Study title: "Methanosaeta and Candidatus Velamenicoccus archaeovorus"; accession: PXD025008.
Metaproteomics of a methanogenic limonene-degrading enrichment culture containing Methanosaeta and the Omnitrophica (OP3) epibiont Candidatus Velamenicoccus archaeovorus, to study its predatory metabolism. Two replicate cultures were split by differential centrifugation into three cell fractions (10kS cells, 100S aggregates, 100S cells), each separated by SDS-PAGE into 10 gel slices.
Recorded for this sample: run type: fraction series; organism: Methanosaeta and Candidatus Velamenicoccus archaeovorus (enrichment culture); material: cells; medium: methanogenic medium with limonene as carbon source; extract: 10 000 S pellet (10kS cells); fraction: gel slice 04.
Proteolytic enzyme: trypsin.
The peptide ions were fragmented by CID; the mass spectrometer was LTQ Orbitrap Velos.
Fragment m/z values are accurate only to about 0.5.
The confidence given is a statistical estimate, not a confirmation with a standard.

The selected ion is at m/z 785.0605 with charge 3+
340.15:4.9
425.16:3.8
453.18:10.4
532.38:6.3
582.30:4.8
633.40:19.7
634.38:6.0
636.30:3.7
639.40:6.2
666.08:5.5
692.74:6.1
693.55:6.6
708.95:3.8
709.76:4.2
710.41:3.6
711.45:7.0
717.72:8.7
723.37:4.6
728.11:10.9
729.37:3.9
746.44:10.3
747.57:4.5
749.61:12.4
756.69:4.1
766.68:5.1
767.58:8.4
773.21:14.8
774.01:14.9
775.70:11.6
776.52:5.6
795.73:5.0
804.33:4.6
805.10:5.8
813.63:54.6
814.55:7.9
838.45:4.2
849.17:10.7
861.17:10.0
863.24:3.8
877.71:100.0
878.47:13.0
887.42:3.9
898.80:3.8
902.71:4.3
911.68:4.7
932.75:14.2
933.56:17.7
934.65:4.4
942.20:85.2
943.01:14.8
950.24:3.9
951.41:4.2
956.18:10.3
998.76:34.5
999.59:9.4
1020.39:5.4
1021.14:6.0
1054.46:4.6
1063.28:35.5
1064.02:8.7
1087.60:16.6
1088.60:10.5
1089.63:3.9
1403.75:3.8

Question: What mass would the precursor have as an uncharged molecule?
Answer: 2352.160 Da, from (m/z − 1.00728) × 3.

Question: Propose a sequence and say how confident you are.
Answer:
1. EVEIEGAGALHEGEWITLNGTK (99%)

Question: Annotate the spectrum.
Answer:
340.15  b3-H2O
453.18  b4-H2O
532.38  y5
582.30  b5-H2O
633.40  y6
634.38  y6 isotope
639.40  b6-H2O
710.41  b7-H2O
711.45  b14^2
729.37  y7-NH3
746.44  y7
747.57  y7 isotope
749.61  y13^2
813.63  y15^2
838.45  b9-H2O
849.17  y16^2
861.17  b16^2
877.71  y17^2
911.68  b17^2
932.75  y8
942.20  y18^2
951.41  b10-H2O
998.76  y19^2
1063.28  y20^2
1403.75  b14-H2O

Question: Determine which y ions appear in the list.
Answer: y5, y6, y7, y8, y13, y15, y16, y17, y18, y19 and y20.

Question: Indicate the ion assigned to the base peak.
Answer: Peak at m/z 877.71, assigned y17^2: the last 17 residues (GAGALHEGEWITLNGTK), charge 2+.

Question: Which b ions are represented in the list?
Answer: b14, b16 and b17.

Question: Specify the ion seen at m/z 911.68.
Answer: m/z: 911.68 | Ion: b17^2 | Description: the first 17 residues (EVEIEGAGALHEGEWIT), charge 2+